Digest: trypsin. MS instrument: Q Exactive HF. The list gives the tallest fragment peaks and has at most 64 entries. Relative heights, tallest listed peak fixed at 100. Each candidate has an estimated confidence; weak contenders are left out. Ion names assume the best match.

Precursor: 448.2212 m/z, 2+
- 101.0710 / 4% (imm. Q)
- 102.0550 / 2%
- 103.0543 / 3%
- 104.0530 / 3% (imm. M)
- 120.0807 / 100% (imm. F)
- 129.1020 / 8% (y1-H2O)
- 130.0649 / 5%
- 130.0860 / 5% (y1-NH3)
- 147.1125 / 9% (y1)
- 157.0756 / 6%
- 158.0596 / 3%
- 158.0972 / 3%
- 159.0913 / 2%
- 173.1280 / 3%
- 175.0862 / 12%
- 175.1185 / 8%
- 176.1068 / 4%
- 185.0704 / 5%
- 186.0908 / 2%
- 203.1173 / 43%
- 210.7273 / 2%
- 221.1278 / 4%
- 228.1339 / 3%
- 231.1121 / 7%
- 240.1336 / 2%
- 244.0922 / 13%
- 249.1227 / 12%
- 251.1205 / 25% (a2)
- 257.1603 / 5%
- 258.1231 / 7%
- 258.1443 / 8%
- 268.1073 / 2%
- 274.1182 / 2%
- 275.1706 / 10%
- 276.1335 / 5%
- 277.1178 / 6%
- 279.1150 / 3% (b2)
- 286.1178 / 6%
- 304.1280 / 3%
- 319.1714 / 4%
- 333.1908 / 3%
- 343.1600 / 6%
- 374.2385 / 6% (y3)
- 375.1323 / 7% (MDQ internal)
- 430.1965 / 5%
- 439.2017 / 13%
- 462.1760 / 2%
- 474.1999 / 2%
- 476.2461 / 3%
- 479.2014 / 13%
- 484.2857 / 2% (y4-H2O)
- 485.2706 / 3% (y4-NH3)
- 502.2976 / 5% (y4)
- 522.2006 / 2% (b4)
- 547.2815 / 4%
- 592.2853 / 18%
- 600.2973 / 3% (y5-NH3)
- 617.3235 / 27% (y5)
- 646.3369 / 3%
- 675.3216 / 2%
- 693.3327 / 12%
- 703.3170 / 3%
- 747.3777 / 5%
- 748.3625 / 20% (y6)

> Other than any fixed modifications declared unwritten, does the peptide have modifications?
None to report.

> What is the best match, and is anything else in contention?
FMDQNIK (prob. 98%)